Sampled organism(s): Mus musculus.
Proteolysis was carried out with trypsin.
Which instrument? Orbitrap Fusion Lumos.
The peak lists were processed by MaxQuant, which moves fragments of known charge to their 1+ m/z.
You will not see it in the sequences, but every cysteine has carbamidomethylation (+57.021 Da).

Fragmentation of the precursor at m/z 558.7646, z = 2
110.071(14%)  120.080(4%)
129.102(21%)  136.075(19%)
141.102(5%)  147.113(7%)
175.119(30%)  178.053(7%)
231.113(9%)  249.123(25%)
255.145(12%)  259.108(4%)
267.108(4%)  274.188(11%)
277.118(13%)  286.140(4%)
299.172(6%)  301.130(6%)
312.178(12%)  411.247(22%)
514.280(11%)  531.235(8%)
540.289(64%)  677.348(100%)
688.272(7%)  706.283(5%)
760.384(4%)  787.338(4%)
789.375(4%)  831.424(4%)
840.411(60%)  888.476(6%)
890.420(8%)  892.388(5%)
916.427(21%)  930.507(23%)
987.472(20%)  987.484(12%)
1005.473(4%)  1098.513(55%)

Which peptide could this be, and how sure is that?
EFYHEVHR (confidence 0.99)

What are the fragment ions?
175.119 y1 | 312.178 y2 | 411.247 y3 | 540.289 y4 | 677.348 y5 | 840.411 y6 | 987.484 y7 | 277.118 b2 | 706.283 b5 | 259.108 b2-H2O | 688.272 b5-H2O | 787.338 b6-H2O | 249.123 a2 | 267.108 int HE | 301.130 int YH | 110.071 immonium H | 120.080 immonium F | 136.075 immonium Y

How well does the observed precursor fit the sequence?
m/z calculated: 558.7647. Resulting error: -0.2 ppm.

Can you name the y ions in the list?
y1, y2, y3, y4, y5, y6 and y7.